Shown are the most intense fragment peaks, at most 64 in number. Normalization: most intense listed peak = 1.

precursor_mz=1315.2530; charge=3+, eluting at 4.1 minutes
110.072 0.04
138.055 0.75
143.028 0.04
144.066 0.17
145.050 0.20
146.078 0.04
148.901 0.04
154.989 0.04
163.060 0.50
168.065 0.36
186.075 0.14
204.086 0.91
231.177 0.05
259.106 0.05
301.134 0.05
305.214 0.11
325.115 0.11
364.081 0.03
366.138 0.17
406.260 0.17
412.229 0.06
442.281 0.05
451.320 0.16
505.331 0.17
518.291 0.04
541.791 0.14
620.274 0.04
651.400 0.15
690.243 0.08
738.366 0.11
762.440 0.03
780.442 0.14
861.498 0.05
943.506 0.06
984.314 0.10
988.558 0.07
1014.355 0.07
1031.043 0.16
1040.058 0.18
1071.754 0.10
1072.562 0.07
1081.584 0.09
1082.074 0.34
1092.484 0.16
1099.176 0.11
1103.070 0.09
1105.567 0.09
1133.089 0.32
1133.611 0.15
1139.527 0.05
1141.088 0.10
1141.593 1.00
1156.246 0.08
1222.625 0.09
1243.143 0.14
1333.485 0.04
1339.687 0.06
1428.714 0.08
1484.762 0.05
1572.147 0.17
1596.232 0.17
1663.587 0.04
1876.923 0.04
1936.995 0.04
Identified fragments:
138.055,HexNAc fragment oxonium
144.066,HexNAc fragment oxonium
168.065,HexNAc-2H2O oxonium
186.075,HexNAc-H2O oxonium
204.086,HexNAc oxonium
305.214,tag ion
366.138,HexHexNAc oxonium
406.260,b1
451.320,y1
505.331,b2
651.400,y3
780.442,y4
861.498,b5
943.506,y5
1040.058,Y0^2
1141.593,Y1^2
1243.143,Y2^2
1428.714,b10
Shortlist:
  [+304.2071]-TVLEN[+1864.6342]STSYEEAK[+304.2071]: 90%
Modifications: a TMTpro tag on the N-terminus, an N-glycan of composition HexNAc2Hex9 on N5 and a TMTpro tag on K13
Elemental formula: C148[13C]14H265N19[15N]4O87
Theoretical neutral mass: 3942.7370 Da
Error: +0.0 ppm
Share of listed intensity explained: 52%
Cleavages seen: 7 of 12
Protein: Acid ceramidase (ASAH1, Q13510)
Position in protein: 255-267
Species: Homo sapiens
Residues the ladder does not order: L3-N5, S6-S8, E11-A12

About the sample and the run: The sample was prepared from Homo sapiens. The sample: run type: fraction series; material: spinal cord tissue; extract: high-pH reversed-phase peptide fraction; fraction: 54. The peptides result from digestion with trypsin. The instrument was Orbitrap Astral, and the fragmentation method was HCD.